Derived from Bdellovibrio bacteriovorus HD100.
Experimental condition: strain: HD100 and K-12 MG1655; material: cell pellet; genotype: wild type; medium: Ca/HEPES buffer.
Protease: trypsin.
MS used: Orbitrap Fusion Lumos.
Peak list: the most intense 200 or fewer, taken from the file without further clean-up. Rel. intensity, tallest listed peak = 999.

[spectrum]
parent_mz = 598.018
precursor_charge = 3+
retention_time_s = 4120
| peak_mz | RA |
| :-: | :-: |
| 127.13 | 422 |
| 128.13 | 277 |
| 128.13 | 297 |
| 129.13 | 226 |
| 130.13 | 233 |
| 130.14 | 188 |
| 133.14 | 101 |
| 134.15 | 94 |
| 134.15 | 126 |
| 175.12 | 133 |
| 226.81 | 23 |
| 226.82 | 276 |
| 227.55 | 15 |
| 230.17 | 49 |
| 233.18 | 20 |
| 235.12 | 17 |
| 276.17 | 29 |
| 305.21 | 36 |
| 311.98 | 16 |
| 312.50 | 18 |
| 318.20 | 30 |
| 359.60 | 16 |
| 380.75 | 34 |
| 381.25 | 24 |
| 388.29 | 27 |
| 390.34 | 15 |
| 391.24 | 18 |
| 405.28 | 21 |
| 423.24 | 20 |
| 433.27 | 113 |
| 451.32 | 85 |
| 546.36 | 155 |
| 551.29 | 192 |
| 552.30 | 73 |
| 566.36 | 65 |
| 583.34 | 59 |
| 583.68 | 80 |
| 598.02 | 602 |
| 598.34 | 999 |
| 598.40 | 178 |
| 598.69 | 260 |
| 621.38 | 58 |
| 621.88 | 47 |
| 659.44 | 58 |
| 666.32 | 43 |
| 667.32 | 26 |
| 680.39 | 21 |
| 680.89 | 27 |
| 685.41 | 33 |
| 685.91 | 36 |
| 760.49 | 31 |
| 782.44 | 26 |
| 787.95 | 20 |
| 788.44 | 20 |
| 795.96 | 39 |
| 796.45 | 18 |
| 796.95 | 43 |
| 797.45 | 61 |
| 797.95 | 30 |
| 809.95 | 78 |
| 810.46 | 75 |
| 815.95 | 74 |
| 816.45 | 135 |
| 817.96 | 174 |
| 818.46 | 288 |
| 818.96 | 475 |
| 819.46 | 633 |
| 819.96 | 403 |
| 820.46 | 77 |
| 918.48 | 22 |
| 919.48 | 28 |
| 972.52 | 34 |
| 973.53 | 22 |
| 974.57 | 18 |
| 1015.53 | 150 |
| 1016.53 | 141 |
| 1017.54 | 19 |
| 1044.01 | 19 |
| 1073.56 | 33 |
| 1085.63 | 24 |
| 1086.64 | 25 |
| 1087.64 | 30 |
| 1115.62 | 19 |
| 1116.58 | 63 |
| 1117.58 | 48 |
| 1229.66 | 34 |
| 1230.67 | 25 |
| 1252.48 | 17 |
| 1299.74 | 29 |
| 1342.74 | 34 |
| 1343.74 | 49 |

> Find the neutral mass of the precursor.
Mass (neutral) 1791.032 Da, computed as (m/z − 1.00728) × 3.

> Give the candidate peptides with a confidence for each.
[+304.2071]-QLLTPLRDQFTR (confidence 99%)

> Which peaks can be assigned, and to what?
175.12 → y1
276.17 → y2
423.24 → y3
551.29 → y4
666.32 → y5
680.39 → y11(2+)
433.27 → b1
546.36 → b2
659.44 → b3
760.49 → b4
621.38 → b8(2+)
685.41 → b9(2+)
918.48 → y7-NH3
1015.53 → y8-NH3
1116.58 → y9-NH3
1229.66 → y10-NH3
1342.74 → y11-NH3
405.28 → a1
598.02 → precursor(3+)
305.21 → intact tag
127.13 → reporter ion
128.13 → reporter ion
128.13 → reporter ion
129.13 → reporter ion
130.13 → reporter ion
130.14 → reporter ion
133.14 → reporter ion
134.15 → reporter ion
134.15 → reporter ion
552.30 → y4 isotope
621.88 → b8(2+) isotope
667.32 → y5 isotope
680.89 → y11(2+) isotope
685.91 → b9(2+) isotope
1016.53 → y8-NH3 isotope
1017.54 → y8-NH3 2nd isotope
1117.58 → y9-NH3 isotope
1230.67 → y10-NH3 isotope
1343.74 → y11-NH3 isotope